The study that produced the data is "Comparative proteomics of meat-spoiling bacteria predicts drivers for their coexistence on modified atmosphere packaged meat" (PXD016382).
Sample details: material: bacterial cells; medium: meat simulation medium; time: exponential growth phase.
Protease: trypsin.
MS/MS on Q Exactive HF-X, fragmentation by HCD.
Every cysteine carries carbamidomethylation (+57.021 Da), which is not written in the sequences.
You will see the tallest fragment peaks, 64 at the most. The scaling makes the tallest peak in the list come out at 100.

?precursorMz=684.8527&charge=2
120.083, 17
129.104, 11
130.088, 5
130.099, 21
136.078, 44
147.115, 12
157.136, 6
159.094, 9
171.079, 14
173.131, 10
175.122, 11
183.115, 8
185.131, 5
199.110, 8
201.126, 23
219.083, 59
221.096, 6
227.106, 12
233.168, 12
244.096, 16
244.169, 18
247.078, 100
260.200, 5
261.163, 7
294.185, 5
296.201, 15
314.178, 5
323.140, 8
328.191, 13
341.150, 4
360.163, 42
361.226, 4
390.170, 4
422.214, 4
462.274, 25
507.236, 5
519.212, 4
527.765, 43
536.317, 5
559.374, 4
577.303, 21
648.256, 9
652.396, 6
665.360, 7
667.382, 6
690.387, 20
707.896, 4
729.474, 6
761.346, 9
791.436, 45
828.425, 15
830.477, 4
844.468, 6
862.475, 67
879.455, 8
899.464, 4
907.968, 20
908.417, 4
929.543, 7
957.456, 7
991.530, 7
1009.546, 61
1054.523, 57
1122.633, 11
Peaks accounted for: {"175.122": "y1", "361.226": "y3", "462.274": "y4", "577.303": "y5", "690.387": "y6", "791.436": "y7", "862.475": "y8", "1009.546": "y9", "1122.633": "y10", "247.078": "b2", "360.163": "b3", "507.236": "b4", "844.468": "y8-H2O", "991.530": "y9-H2O", "219.083": "a2", "233.168": "int LF-CO", "261.163": "int LF", "120.083": "F immonium"}
Peptide call: DMLFATLDTSVR [0.99]
Mods: none | Precursor mass error: +11.2 ppm | Measured neutral mass: 1367.691 Da | Order not fixed by the main ion series: D1-M2, S10-V11
Likely co-fragmented peptide: LSIPEYEELFK [z=2] - y1 147.115, b2 201.126, y2 294.185, y4 536.317, y5 665.360, y6 828.425, y8 1054.523